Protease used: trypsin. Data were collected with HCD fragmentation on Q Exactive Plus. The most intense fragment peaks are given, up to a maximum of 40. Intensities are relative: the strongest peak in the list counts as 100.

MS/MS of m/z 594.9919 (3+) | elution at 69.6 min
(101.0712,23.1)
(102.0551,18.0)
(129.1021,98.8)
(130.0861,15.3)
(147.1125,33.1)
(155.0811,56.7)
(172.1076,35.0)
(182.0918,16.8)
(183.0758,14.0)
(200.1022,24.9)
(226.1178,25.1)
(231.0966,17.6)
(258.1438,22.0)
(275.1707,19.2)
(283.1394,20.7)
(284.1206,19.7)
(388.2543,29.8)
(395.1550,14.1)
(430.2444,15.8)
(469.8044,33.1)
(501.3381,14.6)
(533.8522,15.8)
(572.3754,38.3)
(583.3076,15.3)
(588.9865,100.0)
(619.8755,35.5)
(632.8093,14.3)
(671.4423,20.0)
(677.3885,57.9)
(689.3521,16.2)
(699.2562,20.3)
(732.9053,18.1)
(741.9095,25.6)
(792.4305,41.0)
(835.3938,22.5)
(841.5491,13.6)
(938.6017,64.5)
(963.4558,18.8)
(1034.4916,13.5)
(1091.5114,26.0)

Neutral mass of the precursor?
1781.954 Da; that is (m/z − 1.00728) times 3.

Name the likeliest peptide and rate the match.
QATEDGDKPGLVAILQK (99%)

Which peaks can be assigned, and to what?
101.0712 -> a1, 102.0551 -> imm(E), 129.1021 -> y1-H2O, 130.0861 -> y1-NH3, 147.1125 -> y1, 155.0811 -> internal PG, 172.1076 -> a2, 182.0918 -> b2-H2O, 183.0758 -> b2-NH3, 200.1022 -> b2, 231.0966 -> internal TE, 258.1438 -> y2-NH3, 275.1707 -> y2, 283.1394 -> b3-H2O, 284.1206 -> b3-NH3, 388.2543 -> y3, 469.8044 -> y9^2, 501.3381 -> y4, 533.8522 -> y10^2, 572.3754 -> y5, 588.9865 -> prec-H2O^3, 619.8755 -> y12^2, 632.8093 -> b13-H2O^2, 671.4423 -> y6, 677.3885 -> y13^2, 689.3521 -> b14-H2O^2, 699.2562 -> b7-H2O, 732.9053 -> y14-H2O^2, 741.9095 -> y14^2, 792.4305 -> y15^2, 841.5491 -> y8, 938.6017 -> y9

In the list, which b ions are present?
b2.

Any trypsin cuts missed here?
None were missed.

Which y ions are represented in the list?
y1, y2, y3, y4, y5, y6, y8, y9, y10, y12, y13, y14 and y15.